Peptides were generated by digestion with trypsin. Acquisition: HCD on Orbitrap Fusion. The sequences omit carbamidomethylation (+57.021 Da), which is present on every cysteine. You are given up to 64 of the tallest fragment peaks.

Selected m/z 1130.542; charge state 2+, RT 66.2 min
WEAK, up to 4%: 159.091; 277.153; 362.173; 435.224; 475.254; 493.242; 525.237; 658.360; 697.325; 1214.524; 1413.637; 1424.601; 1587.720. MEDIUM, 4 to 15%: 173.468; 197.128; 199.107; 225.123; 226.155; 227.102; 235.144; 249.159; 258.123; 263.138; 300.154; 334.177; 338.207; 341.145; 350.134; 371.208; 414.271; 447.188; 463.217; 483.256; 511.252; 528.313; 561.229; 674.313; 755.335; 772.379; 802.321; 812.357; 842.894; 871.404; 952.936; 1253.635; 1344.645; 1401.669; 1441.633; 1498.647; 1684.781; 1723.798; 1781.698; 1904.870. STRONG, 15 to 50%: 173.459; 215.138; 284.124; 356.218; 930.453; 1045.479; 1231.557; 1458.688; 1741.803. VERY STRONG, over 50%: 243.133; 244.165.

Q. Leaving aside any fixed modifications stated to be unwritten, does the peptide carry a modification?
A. None.

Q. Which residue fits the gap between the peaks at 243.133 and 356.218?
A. It works out to 113.085, which fits leucine or isoleucine (L/I) (residue mass 113.084).

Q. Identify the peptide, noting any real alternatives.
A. EILYGPEGGLWDGTDENGIPK (0.99)

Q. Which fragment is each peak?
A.
| m/z | ion |
|---|---|
| 244.165 | y2 |
| 243.133 | b2 |
| 215.138 | a2 |
| 356.218 | b3 |
| 1231.557 | y11 |
| 930.453 | y9 |
| 1045.479 | y10 |
| 1741.803 | y17 |
| 1458.688 | y14 |
| 284.124 | internal GPE |
| 338.207 | b3-H2O |
| 842.894 | y16²⁺ |
| 1684.781 | y16 |
| 226.155 | y2-H2O |
| 225.123 | b2-H2O |
| 1401.669 | y13 |
| 341.145 | internal GPEG |
| 227.102 | internal PE |
| 414.271 | y4 |
| 249.159 | internal LY-CO |
| 871.404 | y17²⁺ |
| 447.188 | internal YGPE |
| 1904.870 | y18 |
| 334.177 | internal LYG |
| 1344.645 | y12 |
| 199.107 | internal PE-CO |
| 528.313 | y5 |
| 1723.798 | y17-H2O |
| 772.379 | y7 |
| 952.936 | y18²⁺ |
| 1214.524 | y11-NH3 |
| 277.153 | internal LY |
| 159.091 | imm W |
| 1587.720 | y15 |

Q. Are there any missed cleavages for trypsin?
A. The peptide contains none.

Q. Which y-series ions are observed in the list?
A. y2, y4, y5, y7, y9, y10, y11, y12, y13, y14, y15, y16, y17 and y18.